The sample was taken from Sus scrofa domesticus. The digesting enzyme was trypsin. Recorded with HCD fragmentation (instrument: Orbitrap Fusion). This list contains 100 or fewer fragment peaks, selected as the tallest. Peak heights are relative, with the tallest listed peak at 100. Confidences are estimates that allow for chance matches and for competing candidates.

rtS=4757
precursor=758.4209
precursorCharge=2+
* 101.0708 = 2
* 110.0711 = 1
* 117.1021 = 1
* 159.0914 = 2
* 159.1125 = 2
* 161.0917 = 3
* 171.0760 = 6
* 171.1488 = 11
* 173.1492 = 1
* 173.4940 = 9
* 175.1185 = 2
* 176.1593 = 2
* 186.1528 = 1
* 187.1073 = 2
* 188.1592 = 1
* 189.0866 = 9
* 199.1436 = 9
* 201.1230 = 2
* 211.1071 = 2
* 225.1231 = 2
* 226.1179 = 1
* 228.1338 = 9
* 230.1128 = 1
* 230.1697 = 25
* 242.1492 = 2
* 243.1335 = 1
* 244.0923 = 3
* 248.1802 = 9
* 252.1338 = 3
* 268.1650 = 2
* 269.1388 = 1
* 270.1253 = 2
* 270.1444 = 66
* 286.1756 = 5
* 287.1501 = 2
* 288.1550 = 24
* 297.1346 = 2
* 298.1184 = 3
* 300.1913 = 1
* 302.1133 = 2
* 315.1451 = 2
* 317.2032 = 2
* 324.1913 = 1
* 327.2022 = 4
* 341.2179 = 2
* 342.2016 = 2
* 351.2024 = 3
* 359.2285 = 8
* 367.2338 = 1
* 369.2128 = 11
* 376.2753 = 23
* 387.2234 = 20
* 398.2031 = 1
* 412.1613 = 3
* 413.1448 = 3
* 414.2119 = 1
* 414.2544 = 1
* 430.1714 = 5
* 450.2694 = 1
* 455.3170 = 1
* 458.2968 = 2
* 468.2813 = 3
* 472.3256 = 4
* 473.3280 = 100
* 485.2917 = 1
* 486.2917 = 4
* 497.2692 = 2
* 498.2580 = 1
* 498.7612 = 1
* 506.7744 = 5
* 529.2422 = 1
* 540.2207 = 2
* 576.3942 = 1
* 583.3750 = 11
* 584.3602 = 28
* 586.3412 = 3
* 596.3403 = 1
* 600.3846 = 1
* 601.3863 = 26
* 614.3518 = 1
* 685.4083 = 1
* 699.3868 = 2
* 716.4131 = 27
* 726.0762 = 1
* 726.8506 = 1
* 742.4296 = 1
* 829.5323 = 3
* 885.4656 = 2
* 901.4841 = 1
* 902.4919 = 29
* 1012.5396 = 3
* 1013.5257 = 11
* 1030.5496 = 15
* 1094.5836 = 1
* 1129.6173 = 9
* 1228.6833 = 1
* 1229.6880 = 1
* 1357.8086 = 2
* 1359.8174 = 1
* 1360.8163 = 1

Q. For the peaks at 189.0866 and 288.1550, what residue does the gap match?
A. The spacing of 99.0684 matches valine (V), whose residue mass is 99.0684.

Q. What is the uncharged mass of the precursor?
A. It comes to 1514.827 Da, via (m/z − 1.00728) × 2.

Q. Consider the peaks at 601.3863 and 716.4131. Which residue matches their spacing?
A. The gap is 115.0268, which matches aspartate (D), residue mass 115.0269.

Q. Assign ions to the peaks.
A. 376.2753: y1 +K[TMT6plex], 473.3280: y2 +P, 601.3863: y3 +Q, 716.4131: y4 +D, 902.4919: y5 +W, 1030.5496: y6 +Q, 1129.6173: y7 +V, 1228.6833: y8 +V, 189.0866: b2 +TS, 288.1550: b3 +V, 387.2234: b4 +V, 486.2917: b5 +V, 614.3518: b6 +Q, 455.3170: y2-H2O, 583.3750: y3-H2O, 584.3602: y3-NH3, 699.3868: y4-NH3, 885.4656: y5-NH3, 1012.5396: y6-H2O, 1013.5257: y6-NH3, 506.7744: y6-H2O++, 171.0760: b2-H2O, 270.1444: b3-H2O, 369.2128: b4-H2O, 468.2813: b5-H2O, 596.3403: b6-H2O, 161.0917: a2, 359.2285: a4, 458.2968: a5, 159.1125: internal SV-CO, 171.1488: internal VV-CO, 187.1073: internal SV, 199.1436: internal VV, 226.1179: internal QP, 228.1338: internal VQ, 244.0923: internal DQ, 268.1650: internal SVV-H2O, 286.1756: internal SVV, 287.1501: internal QW-CO, 302.1133: internal WD, 315.1451: internal QW, 327.2022: internal VVQ, 414.2119: internal VQW, 430.1714: internal QWD, 529.2422: internal VQWD, 101.0708: imm. Q, 159.0914: imm. W, 230.1697: intact tag, 1229.6880: y8 13C

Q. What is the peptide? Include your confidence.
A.
- TSVVVQWDQPK[TMT6plex] [0.99]

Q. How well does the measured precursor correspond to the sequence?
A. Against the calculated m/z of 758.4221, the error is -1.5 ppm.

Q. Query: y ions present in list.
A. y1, y2, y3, y4, y5, y6, y7 and y8.

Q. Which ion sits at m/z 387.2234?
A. m/z 387.2234 is assigned as b4, that is, the first 4 residues (TSVV), charge 1+.